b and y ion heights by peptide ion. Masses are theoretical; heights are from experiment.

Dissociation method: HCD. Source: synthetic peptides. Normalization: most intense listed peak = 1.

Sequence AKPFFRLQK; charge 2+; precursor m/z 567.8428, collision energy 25
147.113 | 0.020 [y1]
200.139 | 0.190 [b2]
468.277 | 1.000 [y7^2+]
494.790 | 0.010 [b8^2+]
532.324 | 0.040 [y8^2+]
691.425 | 0.030 [y5]
838.493 | 0.040 [y6]
935.546 | 0.620 [y7]

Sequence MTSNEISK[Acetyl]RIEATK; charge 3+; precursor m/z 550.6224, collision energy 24
147.113 | 0.010 [y1]
233.095 | 0.120 [b2]
319.198 | 0.010 [y3]
487.785 | 0.050 [y8^2+]
544.327 | 0.070 [y9^2+]
545.271 | 0.020 [b9^2+]
563.213 | 0.010 [b5]
608.848 | 0.040 [y10^2+]
665.870 | 0.110 [y11^2+]
709.386 | 1.000 [y12^2+]
759.910 | 0.740 [y13^2+]

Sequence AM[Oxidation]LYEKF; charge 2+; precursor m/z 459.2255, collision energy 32
166.086 | 0.900 [y1]
219.080 | 0.950 [b2]
294.181 | 1.000 [y2]
332.164 | 0.230 [b3]
423.224 | 0.490 [y3]
586.287 | 0.450 [y4]
699.371 | 0.600 [y5]

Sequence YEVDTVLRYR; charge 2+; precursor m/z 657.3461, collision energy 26
175.119 | 0.120 [y1]
293.113 | 0.250 [b2]
338.182 | 0.040 [y2]
392.182 | 0.020 [b3]
404.245 | 1.000 [y6^2+]
461.759 | 0.060 [y7^2+]
507.209 | 0.020 [b4]
511.293 | 0.530 [y8^2+]
575.814 | 0.020 [y9^2+]
607.367 | 0.020 [y4]
807.484 | 0.070 [y6]
922.510 | 0.030 [y7]
976.510 | 0.080 [b8]
1021.579 | 0.020 [y8]
1139.573 | 0.080 [b9]

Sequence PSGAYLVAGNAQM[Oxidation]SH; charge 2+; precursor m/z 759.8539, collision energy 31
156.077 | 0.860 [y1]
185.092 | 0.210 [b2]
242.114 | 0.440 [b3]
243.109 | 0.280 [y2]
313.151 | 0.970 [b4]
390.144 | 0.280 [y3]
476.214 | 0.760 [b5]
518.203 | 0.120 [y4]
589.298 | 0.630 [b6]
688.366 | 0.290 [b7]
703.283 | 0.130 [y6]
759.404 | 0.630 [b8]
831.341 | 1.000 [y8]
930.410 | 0.680 [y9]
1043.494 | 0.350 [y10]
1206.557 | 0.210 [y11]
1334.616 | 0.080 [y13]
1421.648 | 0.080 [y14]